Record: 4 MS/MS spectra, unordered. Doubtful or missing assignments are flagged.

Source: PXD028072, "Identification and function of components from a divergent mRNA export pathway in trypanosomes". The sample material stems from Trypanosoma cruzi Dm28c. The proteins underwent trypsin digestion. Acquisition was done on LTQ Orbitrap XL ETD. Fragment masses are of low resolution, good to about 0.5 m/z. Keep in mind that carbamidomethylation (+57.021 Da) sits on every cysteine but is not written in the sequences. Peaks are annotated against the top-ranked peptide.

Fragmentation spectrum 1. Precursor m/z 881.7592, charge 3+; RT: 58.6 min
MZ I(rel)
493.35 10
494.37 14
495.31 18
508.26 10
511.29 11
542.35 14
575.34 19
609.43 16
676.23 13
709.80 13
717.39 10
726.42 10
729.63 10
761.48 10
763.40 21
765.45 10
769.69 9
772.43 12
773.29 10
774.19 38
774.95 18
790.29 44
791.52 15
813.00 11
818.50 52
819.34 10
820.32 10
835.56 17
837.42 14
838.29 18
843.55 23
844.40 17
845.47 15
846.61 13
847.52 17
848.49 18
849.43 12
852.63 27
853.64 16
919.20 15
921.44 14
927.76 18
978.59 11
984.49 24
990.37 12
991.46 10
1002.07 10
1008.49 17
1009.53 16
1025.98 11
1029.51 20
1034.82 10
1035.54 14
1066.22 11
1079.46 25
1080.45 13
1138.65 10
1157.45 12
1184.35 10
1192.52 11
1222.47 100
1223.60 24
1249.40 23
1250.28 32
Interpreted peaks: y5 at 575.34, y6 at 676.23, y7 at 790.29, y8 at 921.44, y9 at 1008.49, y10 at 1079.46, b7 at 763.40, b15^2 at 818.50, b18^2 at 984.49, b22^2 at 1192.52, y7-18 at 772.43, a8 at 848.49, y10 isotope at 1080.45
Peptide: VHISPNDIPPMESFASMNTPM(+15.99)ALK (99%)
Calculated monoisotopic mass: 2642.2543 Da; Cleavages seen: 8 of 23; Source protein: Probable eukaryotic initiation factor 4A (TCDM_00483, V5BS80); Organism: Trypanosoma cruzi; Residues whose order the peaks leave open: V1-D7, I8-F14, P20-A22, L23-K24

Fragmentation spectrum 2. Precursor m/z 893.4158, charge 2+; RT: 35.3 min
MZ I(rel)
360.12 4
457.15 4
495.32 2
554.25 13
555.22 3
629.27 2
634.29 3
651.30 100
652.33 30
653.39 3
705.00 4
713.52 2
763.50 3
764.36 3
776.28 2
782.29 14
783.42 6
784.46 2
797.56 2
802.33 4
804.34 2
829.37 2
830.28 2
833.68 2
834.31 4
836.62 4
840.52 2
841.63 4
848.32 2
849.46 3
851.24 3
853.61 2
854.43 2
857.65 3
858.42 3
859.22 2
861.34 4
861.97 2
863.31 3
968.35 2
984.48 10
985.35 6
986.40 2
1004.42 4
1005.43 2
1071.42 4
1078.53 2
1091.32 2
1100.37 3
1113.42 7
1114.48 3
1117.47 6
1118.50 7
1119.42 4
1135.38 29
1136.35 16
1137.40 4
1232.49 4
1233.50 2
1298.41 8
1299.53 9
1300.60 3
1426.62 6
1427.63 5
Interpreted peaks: y4 at 457.15, y5 at 554.25, y6 at 651.30, y7 at 782.29, y9 at 984.48, y10 at 1113.42, b7 at 802.33, b9 at 1004.42, b10 at 1135.38, b11 at 1232.49, y6-17 at 634.29, b10-18 at 1117.47, b10-17 at 1118.50, a8 at 861.34, y5 isotope at 555.22, y6 isotope at 652.33, y7 isotope at 783.42, y9 isotope at 985.35, b9 isotope at 1005.43, y10 isotope at 1114.48, b10-17 isotope at 1119.42, b10 isotope at 1136.35, b11 isotope at 1233.50
Peptide: M(+15.99)IVQGQESDMPPPGQR (99%)
Calculated monoisotopic mass: 1784.8186 Da; Cleavages seen: 6 of 15; Source protein: Probable eukaryotic initiation factor 4A (TCDM_00483, V5BS80); Organism: Trypanosoma cruzi; Residues whose order the peaks leave open: M1-Q6, S8-D9, P13-R16

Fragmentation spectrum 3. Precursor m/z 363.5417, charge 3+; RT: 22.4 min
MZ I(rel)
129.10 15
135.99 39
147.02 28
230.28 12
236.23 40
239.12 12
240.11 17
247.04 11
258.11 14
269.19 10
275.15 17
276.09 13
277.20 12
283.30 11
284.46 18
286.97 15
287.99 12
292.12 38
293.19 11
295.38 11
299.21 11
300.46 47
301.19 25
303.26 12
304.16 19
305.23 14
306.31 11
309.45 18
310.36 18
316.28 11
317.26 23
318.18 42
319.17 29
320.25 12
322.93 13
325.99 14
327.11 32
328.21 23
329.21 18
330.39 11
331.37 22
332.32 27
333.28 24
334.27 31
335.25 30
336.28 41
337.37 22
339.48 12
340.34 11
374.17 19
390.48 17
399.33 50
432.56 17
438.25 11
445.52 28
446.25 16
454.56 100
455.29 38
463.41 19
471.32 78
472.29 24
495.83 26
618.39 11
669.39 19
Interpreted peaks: y1 at 147.02, y2 at 275.15, y3 at 374.17, y4 at 471.32, y4^2 at 236.23, y5^2 at 286.97, y6 at 669.39, y7^2 at 399.33, b2 at 292.12, b5 at 618.39, imm(Y) at 135.99, y4 isotope at 472.29
Peptide: YQKPTPVQK (99%)
Calculated monoisotopic mass: 1087.6026 Da; Cleavages seen: 7 of 8; Source protein: Probable eukaryotic initiation factor 4A (TCDM_00483, V5BS80); Organism: Trypanosoma cruzi; Residues whose order the peaks leave open: Y1-Q2

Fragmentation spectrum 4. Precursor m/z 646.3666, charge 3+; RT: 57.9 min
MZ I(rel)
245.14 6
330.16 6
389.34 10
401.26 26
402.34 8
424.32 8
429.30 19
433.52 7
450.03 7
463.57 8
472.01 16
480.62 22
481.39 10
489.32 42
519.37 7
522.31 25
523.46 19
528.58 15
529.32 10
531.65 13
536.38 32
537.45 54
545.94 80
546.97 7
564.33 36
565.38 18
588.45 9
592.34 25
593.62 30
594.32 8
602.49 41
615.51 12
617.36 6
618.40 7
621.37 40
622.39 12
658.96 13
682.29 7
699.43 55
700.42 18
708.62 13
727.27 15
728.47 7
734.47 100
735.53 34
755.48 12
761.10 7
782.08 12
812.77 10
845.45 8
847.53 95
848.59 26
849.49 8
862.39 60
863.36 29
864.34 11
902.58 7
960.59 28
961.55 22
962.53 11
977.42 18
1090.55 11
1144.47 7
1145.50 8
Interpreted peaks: y4 at 522.31, y5 at 621.37, y6 at 734.47, y7 at 847.53, y7^2 at 424.32, y8 at 960.59, b8 at 977.42, b8^2 at 489.32, b9 at 1090.55, b9^2 at 545.94, b10^2 at 602.49, b11^2 at 658.96, b12^2 at 708.62, b13^2 at 782.08, y8-18^2 at 472.01, b12-18^2 at 699.43, y5 isotope at 622.39, y6 isotope at 735.53, y7 isotope at 848.59
Peptide: ILHENQNQLILVFVEK (50%) / LLHENQNQLILVFVEK (50%)
The sequence fits with Ile and with Leu.